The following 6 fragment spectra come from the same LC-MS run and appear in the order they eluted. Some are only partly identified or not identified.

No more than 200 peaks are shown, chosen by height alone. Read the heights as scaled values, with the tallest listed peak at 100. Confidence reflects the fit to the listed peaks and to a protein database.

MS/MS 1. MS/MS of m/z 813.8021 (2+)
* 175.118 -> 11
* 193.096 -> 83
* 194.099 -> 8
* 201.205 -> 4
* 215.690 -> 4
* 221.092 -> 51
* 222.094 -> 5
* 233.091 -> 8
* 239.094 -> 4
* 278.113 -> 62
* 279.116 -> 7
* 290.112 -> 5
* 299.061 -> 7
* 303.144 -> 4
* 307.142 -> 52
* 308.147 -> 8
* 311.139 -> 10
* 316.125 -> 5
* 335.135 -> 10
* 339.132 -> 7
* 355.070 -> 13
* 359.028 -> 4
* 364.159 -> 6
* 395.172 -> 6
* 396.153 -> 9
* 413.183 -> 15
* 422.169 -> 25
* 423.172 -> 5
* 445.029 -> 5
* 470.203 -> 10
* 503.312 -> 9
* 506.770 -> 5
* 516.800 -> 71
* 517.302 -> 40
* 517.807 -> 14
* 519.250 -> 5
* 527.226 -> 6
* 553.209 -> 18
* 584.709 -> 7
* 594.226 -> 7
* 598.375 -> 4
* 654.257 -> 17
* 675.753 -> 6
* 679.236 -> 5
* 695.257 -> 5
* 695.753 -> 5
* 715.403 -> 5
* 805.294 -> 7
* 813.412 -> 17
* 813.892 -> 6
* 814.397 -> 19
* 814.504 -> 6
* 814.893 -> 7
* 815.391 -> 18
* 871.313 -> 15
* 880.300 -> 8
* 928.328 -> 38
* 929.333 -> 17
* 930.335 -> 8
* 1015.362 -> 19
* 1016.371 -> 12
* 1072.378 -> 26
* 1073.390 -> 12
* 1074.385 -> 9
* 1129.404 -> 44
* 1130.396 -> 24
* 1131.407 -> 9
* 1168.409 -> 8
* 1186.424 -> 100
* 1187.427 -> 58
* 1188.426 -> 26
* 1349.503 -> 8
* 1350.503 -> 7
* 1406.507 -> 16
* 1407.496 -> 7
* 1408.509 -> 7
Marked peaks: 307.142 = y2 +C(+57.02)K | 422.169 = y3 +D | 553.209 = y4 +M | 654.257 = y5 +T | 871.313 = y7 +GC(+57.02) | 928.328 = y8 +G | 1015.362 = y9 +S | 1072.378 = y10 +G | 1129.404 = y11 +G | 1186.424 = y12 +G | 1406.507 = y14 +GY | 221.092 = b2 +GY | 278.113 = b3 +G | 1168.409 = y12-H2O | 584.709 = y12-H2O²⁺ | 594.226 = b7-H2O | 193.096 = a2 | 805.294 = parent-NH3²⁺ | 335.135 = internal GYGG | 194.099 = a2 iso1 | 222.094 = b2 iso1 | 279.116 = b3 iso1 | 308.147 = y2 iso1 | 423.172 = y3 iso1 | 929.333 = y8 iso1 | 930.335 = y8 iso2 | 1016.371 = y9 iso1 | 1073.390 = y10 iso1 | 1074.385 = y10 iso2 | 1187.427 = y12 iso1 | 1188.426 = y12 iso2
Leading candidate: GYGYGGGSGGC(+57.02)TMDC(+57.02)K - near certain, 99%
Observed mass: 1625.590 Da

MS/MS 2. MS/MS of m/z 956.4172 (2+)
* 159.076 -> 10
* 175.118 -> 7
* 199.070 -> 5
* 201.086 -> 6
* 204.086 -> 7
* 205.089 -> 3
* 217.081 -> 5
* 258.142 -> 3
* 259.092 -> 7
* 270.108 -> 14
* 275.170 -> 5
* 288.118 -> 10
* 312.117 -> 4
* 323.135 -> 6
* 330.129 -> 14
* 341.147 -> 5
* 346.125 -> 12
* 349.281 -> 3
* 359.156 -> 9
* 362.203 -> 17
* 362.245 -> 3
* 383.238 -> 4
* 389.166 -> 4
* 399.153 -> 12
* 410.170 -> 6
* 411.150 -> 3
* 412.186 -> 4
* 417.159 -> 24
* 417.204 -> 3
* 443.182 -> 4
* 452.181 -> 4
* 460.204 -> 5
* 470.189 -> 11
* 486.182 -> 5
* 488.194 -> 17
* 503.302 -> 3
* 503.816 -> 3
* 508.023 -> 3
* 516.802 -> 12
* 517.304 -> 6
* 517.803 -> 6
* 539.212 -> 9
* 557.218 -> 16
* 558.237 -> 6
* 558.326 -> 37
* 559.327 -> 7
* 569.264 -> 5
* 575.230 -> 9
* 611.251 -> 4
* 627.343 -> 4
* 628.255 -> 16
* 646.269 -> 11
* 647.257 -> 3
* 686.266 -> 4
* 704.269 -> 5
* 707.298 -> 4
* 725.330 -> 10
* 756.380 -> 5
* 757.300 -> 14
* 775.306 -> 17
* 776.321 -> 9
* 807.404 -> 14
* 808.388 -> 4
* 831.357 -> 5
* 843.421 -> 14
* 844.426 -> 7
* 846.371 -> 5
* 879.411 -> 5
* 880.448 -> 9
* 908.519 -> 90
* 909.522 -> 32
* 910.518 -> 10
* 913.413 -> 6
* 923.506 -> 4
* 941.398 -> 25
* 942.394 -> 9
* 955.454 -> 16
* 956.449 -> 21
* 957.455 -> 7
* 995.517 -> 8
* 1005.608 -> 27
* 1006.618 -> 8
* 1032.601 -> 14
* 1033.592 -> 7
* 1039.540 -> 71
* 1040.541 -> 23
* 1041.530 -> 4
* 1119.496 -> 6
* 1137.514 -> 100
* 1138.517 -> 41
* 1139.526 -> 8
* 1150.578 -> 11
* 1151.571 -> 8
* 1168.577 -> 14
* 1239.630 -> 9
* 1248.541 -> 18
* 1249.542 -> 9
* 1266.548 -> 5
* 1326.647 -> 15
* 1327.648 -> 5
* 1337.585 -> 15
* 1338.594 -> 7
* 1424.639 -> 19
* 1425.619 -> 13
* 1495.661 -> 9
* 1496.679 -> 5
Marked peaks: 175.118 = y1 +R | 775.306 = y6 | 1424.639 = y11 | 288.118 = b3 +ATD | 359.156 = b4 +A | 488.194 = b5 +E | 1137.514 = b10 | 757.300 = y6-H2O | 270.108 = b3-H2O | 341.147 = b4-H2O | 470.189 = b5-H2O | 1119.496 = b10-H2O | 460.204 = a5 | 312.117 = internal AEE-H2O | 330.129 = internal AEE | 417.159 = internal TDAE | 1138.517 = b10 iso1 | 1139.526 = b10 iso2
Leading candidate: ATDAEELYMIHTDC(+57.02)SR - likely, 80%
Observed mass: 1910.820 Da

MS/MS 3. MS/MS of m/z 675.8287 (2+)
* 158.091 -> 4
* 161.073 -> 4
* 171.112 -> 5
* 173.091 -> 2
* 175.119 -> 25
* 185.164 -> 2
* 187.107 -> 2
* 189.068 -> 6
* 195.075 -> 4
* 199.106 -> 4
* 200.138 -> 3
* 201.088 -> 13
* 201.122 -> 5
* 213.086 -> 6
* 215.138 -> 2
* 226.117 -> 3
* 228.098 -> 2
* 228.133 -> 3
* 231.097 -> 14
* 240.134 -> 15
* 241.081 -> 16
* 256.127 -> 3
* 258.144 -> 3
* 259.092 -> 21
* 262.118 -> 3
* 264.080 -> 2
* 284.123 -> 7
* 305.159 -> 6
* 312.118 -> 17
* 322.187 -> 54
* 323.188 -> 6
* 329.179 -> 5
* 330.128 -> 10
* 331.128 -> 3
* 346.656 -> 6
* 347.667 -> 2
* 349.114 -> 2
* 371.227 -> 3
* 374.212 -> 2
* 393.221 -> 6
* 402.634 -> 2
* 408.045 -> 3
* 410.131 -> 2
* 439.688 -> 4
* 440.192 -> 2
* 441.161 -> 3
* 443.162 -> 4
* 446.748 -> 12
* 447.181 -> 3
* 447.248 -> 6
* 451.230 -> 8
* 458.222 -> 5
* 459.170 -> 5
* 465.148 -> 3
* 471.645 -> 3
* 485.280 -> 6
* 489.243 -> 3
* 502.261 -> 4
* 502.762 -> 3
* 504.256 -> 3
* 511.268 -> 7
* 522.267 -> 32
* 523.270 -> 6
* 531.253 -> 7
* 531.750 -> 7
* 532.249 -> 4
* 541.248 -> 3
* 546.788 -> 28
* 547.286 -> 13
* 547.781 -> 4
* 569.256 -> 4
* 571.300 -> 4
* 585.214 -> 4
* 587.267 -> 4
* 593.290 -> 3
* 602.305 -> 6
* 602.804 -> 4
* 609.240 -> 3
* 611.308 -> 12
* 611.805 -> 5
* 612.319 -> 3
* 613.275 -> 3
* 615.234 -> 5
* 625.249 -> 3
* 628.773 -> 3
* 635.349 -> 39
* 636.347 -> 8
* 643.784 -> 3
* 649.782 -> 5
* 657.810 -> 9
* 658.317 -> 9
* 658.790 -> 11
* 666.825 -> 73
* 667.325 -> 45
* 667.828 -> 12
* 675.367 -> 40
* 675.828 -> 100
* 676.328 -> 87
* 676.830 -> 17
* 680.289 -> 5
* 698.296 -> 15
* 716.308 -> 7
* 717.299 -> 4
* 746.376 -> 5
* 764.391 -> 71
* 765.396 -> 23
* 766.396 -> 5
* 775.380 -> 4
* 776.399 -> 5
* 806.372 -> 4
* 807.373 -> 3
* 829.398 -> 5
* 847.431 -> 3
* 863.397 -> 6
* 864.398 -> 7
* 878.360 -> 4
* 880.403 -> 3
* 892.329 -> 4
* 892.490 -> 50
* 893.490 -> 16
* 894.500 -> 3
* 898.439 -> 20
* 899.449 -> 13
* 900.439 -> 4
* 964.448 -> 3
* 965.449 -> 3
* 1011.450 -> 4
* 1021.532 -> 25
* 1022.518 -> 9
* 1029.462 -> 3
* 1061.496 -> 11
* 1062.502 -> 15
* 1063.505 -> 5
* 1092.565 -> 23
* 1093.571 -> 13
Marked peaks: 175.119 = y1 +R | 322.187 = y2 +F | 451.230 = y3 +E | 522.267 = y4 +A | 635.349 = y5 +I | 764.391 = y6 +E | 892.490 = y7 +K | 446.748 = y7²⁺ | 1021.532 = y8 +E | 511.268 = y8²⁺ | 1092.565 = y9 +A | 546.788 = y9²⁺ | 611.308 = y10²⁺ +E | 259.092 = b2 +EE | 330.128 = b3 +A | 459.170 = b4 +E | 587.267 = b5 +K | 716.308 = b6 +E | 829.398 = b7 +I | 900.439 = b8 +A | 1029.462 = b9 +E | 158.091 = y1-NH3 | 305.159 = y2-NH3 | 504.256 = y4-H2O | 746.376 = y6-H2O | 502.261 = y8-H2O²⁺ | 602.305 = y10-H2O²⁺ | 241.081 = b2-H2O | 312.118 = b3-H2O | 441.161 = b4-H2O | 569.256 = b5-H2O | 698.296 = b6-H2O | 1011.450 = b9-H2O | 231.097 = a2 | 666.825 = parent-H2O²⁺ | 675.828 = parent²⁺ | 173.091 = internal EA-CO | 201.088 = internal EA | 240.134 = internal EK-H2O | 258.144 = internal EK | 329.179 = internal AEK | 371.227 = internal KEI | 458.222 = internal EAEK | 323.188 = y2 iso1 | 331.128 = b3 iso1 | 447.248 = y7²⁺ iso1 | 502.762 = y8-H2O²⁺ iso1 | 523.270 = y4 iso1 | 547.286 = y9²⁺ iso1 | 602.804 = y10-H2O²⁺ iso1 | 611.805 = y10²⁺ iso1 | 636.347 = y5 iso1 | 667.325 = parent-H2O²⁺ iso1 | 667.828 = parent-H2O²⁺ iso2 | 676.328 = parent²⁺ iso1 | 676.830 = parent²⁺ iso2 | 765.396 = y6 iso1 | 766.396 = y6 iso2 | 893.490 = y7 iso1 | 894.500 = y7 iso2 | 1093.571 = y9 iso1
Leading candidate: EEAEKEIAEFR - near certain, 99%
Observed mass: 1349.643 Da

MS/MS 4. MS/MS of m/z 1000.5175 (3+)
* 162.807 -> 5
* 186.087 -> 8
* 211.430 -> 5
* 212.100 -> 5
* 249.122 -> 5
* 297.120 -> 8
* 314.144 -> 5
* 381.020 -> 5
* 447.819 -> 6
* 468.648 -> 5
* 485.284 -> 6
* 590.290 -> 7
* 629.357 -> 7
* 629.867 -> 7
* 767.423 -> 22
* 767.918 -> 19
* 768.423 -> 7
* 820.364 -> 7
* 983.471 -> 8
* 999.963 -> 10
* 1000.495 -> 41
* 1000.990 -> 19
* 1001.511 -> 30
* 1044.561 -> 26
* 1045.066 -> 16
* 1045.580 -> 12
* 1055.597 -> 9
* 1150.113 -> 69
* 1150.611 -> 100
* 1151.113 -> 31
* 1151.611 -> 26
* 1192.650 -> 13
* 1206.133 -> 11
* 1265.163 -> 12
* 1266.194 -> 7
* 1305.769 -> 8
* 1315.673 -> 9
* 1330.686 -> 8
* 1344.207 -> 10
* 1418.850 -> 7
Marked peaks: 1055.597 = y9 | 1192.650 = y10 +H | 1044.561 = y18²⁺ | 1150.113 = y20²⁺ +PN | 186.087 = b2 +AN | 314.144 = b3 +Q | 297.120 = b3-NH3 | 1045.066 = y18²⁺ iso1 | 1150.611 = y20²⁺ iso1 | 1151.113 = y20²⁺ iso2 | 1151.611 = y20²⁺ iso3
Leading candidate: ANQGTTQPNPEQESVLLHAQQQIALQR - very likely, 90%
Observed mass: 2998.531 Da

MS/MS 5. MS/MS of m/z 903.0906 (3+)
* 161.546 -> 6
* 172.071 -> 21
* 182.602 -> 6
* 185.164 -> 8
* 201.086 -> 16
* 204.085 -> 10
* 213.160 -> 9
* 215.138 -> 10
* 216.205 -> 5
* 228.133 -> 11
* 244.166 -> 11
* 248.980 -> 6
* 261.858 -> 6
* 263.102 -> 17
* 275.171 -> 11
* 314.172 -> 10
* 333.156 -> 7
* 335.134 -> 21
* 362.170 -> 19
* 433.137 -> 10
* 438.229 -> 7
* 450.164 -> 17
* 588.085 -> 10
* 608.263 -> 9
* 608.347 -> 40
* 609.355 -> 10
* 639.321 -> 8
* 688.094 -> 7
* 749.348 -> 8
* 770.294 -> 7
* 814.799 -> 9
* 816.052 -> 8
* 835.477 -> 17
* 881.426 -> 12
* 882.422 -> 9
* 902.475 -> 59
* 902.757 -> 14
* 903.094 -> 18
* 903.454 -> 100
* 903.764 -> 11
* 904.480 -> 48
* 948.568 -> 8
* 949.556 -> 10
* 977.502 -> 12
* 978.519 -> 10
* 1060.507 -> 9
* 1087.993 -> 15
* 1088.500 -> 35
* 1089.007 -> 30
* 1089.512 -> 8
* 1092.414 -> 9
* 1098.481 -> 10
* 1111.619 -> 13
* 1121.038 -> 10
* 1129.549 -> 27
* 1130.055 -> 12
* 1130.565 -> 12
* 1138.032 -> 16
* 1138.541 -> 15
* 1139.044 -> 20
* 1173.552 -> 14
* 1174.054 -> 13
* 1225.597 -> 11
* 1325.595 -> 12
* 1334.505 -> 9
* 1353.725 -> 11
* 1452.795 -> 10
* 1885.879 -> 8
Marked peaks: 275.171 = y2 +QK | 608.347 = y5 +PHV | 835.477 = y7 +NL | 948.568 = y8 +L | 1111.619 = y9 +Y | 1353.725 = y11 +QN | 1452.795 = y12 +V | 1129.549 = y18²⁺ | 172.071 = b2 +NG | 335.134 = b3 +Y | 450.164 = b4 +D | 1092.414 = b9 | 1121.038 = y18-NH3²⁺ | 433.137 = b4-NH3 | 903.094 = parent³⁺ | 609.355 = y5 iso1 | 1130.055 = y18²⁺ iso1 | 1130.565 = y18²⁺ iso2
Leading candidate: NGYDPC(+57.02)EQQYVQNYLNLPHVQK - near certain, 99%
Observed mass: 2706.250 Da

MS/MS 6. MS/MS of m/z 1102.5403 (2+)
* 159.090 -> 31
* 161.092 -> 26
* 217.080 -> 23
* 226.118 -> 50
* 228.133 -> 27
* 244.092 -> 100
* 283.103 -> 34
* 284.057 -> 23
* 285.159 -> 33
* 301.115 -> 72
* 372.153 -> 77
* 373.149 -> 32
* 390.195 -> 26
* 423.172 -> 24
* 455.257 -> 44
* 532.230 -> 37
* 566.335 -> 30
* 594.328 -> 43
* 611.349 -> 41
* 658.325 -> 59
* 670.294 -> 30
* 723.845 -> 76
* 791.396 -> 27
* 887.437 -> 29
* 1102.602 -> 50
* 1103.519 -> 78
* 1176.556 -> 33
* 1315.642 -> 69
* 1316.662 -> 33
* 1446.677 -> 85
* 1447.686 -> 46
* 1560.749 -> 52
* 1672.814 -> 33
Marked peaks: 161.092 = y2 +AA | 532.230 = y6 | 285.159 = b3 +VGQ | 455.257 = b5 +GL | 611.349 = b7 +GV | 1315.642 = b12 | 1446.677 = b13 +M | 1672.814 = b15 +LL | 594.328 = b7-NH3 | 228.133 = internal GLG | 283.103 = internal NEG-H2O | 301.115 = internal NEG | 372.153 = internal NEGA | 159.090 = imm. W | 1447.686 = b13 iso1
Leading candidate: VGQGLGVWQFDQMLLNEGAAA - very likely, 90%
Observed mass: 2203.066 Da

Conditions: Taxonomy: Nicotiana benthamiana. The study asks how TOR kinase regulates the chloroplast ppGpp synthase RSH3. Proteomic runs in Nicotiana benthamiana leaves test proximity labelling of proteins by TurboID-LST8 against a TurboID-YFP control (with or without co-expressed RSH3-GFP, 30 min or 2 h biotin). They also map phosphosites on immunoprecipitated RSH3 N-terminal region-GFP after TOR inhibition with AZD-8055 or a mock control. The sample: material: leaf. Protein cleavage by trypsin. Spectra were acquired by HCD fragmentation; the instrument was Q Exactive.